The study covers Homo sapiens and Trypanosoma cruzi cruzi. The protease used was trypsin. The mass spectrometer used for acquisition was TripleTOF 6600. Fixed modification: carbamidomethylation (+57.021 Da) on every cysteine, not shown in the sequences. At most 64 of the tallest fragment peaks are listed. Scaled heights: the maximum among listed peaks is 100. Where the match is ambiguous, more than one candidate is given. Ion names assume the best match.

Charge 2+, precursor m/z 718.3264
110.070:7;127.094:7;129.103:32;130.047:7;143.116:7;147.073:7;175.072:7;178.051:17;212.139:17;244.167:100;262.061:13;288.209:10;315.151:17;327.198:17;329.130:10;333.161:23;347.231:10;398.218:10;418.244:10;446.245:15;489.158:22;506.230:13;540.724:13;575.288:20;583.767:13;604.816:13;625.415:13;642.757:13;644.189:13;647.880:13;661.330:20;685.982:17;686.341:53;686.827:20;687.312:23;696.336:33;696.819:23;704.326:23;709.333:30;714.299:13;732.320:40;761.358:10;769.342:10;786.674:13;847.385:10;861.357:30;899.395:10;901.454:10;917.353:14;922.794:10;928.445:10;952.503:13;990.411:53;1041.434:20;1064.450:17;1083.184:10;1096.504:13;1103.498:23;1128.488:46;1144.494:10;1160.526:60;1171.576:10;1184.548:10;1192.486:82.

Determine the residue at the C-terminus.
Residue: lysine (K).

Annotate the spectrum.
129.10 y1-H2O
212.14 b2-CH4SO
244.17 y2
315.15 b3-H2O
333.16 b3
446.25 b4
506.23 y4
575.29 b5
687.31 b6-NH3
704.33 b6
709.33 precursor-H2O 2+
732.32 y6
861.36 y7
990.41 y8
1103.50 y9
1128.49 b10-CH4SO
1160.53 y10
1192.49 b10

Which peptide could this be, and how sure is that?
M[Oxidation]KGLEEPEM[Oxidation]DPK
Match confidence: very strong, 99%

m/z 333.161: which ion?
m/z 333.161 is identified as b3, representing the first 3 residues (MKG), charge 1+.

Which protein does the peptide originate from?
Heterogeneous nuclear ribonucleoprotein U-like protein 2 (HNRNPUL2, Q1KMD3, Homo sapiens), residues 495 to 506.

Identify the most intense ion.
m/z 244.167 is y2: the last 2 residues (PK), charge 1+.